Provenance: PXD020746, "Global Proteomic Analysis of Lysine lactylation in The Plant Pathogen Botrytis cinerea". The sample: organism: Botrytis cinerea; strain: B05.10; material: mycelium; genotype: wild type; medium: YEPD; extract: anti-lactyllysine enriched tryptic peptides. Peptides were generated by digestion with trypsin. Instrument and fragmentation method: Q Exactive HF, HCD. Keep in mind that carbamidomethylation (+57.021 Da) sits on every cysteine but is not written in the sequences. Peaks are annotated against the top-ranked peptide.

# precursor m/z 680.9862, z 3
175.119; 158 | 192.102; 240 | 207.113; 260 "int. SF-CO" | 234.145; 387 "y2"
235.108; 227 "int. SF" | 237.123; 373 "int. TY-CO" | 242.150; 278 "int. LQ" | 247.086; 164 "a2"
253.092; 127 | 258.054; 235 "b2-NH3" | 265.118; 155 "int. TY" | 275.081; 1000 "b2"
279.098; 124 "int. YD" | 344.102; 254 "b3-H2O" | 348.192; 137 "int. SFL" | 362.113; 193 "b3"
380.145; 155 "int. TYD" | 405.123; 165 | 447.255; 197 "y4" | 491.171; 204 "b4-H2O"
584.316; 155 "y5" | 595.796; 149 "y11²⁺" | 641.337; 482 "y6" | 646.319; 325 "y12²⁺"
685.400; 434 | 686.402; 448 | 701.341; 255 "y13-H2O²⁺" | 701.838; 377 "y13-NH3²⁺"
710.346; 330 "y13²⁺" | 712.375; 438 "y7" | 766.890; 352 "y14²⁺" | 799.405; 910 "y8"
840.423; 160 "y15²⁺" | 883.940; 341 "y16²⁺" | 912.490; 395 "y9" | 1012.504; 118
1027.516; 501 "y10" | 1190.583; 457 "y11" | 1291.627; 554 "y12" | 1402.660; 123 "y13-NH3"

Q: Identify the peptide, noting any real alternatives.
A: NCSFLQTYDLSAGHNVSK - 99%

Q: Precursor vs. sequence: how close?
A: The mass error is -0.2 ppm, as the calculated m/z is 680.9863.

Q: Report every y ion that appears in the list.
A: y2, y4, y5, y6, y7, y8, y9, y10, y11, y12, y13, y14, y15 and y16.

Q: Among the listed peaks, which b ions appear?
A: b2 and b3.

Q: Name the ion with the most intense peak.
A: The ion b2 accounts for m/z 275.081: the first 2 residues (NC), charge 1+.